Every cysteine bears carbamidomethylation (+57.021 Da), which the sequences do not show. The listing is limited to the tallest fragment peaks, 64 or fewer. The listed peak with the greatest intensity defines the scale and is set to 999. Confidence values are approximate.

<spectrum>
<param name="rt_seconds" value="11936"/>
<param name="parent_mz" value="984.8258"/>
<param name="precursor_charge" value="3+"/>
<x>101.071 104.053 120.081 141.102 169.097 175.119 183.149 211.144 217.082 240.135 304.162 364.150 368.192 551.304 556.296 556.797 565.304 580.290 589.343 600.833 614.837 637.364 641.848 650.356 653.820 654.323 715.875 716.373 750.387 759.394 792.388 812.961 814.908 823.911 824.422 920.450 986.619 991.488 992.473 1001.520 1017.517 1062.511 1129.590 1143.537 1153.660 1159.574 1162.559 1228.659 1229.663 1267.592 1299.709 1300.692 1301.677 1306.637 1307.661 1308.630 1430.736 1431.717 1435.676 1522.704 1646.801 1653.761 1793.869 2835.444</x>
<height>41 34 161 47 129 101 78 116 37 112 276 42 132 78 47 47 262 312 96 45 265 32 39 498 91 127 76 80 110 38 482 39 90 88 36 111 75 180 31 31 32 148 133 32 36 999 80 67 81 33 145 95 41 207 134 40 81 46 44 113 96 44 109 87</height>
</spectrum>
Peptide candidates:
1. PLIQHPIDSQVAMSEFPAAQPLYDER 99%
Mods: none
Molecular formula: C132H202N34O41S
Error: +2.3 ppm
Share of listed intensity explained: 87%
Source protein: Protein diaphanous homolog 2 (DIAPH2, O60879)
Protein positions: 72-97
Protein's organism: Homo sapiens
Annotated peaks: 101.071 imm. Q, 104.053 imm. M, 120.081 imm. F, 141.102 internal-PA-CO, 169.097 internal-PA, 175.119 y1, 183.149 a2, 211.144 b2, 217.082 internal-SE, 240.135 internal-PAA, 304.162 y2, 364.150 internal-SEF, 368.192 internal-PAAQ, 556.296 b10-H2O++, 556.797 b10-NH3++, 565.304 b10++, 580.290 y10++, 589.343 b5, 614.837 b11++, 641.848 b12-NH3++, 650.356 b12++, 653.820 y11++, 654.323 y11++ isotope, 715.875 b13++, 716.373 b13++ isotope, 750.387 b14-H2O++, 759.394 b14++, 792.388 y6, 814.908 b15-H2O++, 823.911 b15++, 920.450 y7, 991.488 y8, 1062.511 y9, 1129.590 b10, 1159.574 y10, 1228.659 b11, 1229.663 b11 isotope, 1299.709 b12, 1306.637 y11, 1430.736 b13, 1435.676 y12, 1522.704 y13, 1646.801 b15, 1653.761 y14, 1793.869 b16

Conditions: The sample material stems from Homo sapiens. Experimental condition: material: cell line; strain: TOV112DR. The peptides come from proteins digested with trypsin. Precursor fragmentation: HCD.